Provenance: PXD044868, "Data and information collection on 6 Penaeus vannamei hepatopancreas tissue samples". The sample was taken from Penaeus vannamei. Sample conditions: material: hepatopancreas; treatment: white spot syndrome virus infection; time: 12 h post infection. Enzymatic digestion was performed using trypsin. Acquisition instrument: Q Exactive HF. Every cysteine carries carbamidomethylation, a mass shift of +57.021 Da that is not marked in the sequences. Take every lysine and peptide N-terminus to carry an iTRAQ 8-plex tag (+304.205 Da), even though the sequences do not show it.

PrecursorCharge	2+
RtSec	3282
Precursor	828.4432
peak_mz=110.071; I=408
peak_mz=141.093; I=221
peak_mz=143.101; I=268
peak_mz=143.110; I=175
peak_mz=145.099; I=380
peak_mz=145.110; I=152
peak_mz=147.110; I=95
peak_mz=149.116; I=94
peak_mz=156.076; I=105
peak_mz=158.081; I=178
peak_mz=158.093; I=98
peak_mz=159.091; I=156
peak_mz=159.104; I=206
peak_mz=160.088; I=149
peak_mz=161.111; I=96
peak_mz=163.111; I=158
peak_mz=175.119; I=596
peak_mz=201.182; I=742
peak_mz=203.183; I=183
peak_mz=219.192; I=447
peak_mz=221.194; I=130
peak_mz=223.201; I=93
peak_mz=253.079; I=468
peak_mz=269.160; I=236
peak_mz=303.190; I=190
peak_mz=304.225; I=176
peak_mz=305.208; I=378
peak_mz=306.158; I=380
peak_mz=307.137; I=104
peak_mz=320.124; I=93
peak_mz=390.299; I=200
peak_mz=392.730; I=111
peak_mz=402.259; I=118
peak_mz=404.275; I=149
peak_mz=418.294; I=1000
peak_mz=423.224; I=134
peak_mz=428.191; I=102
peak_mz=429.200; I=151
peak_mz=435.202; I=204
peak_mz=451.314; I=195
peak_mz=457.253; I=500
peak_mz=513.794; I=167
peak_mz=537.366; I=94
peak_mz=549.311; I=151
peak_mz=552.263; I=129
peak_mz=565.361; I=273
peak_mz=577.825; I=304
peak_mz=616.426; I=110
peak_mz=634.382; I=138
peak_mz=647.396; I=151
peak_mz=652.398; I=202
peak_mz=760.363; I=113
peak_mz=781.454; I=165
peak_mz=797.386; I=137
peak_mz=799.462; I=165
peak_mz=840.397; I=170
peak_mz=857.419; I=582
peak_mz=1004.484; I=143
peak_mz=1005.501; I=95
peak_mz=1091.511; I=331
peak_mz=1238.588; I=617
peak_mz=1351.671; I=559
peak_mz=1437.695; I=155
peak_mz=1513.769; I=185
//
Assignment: LFSFPPVEEMR
Certainty: confident
Mods: only the fixed ones | Formula: C70[13C]7H118N17[15N]O20S | Theoretical neutral mass: 1654.8696 Da | Precursor mass error: +1.4 ppm | Intensity explained: 38% | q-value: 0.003 | Protein match: Integrin alpha 4 (C7M84_016825, A0A3R7SKY0) | Residues: 319-329 | Peptide ends: one end was not made by the enzyme | Stretches of unproven order: P6-E8
Peaks accounted for: 418.294 b1, 1238.588 y10, 175.119 y1, 857.419 y7, 306.158 y2, 1091.511 y9, 565.361 b2, 435.202 y3, 652.398 b3, 390.299 a1, 840.397 y7-NH3, 781.454 b4-H2O, 799.462 b4, 1004.484 y8, 634.382 b3-H2O, 423.224 int PPVE, 552.263 int PPVEE, 760.363 y6, 158.093 y1-NH3, 537.366 a2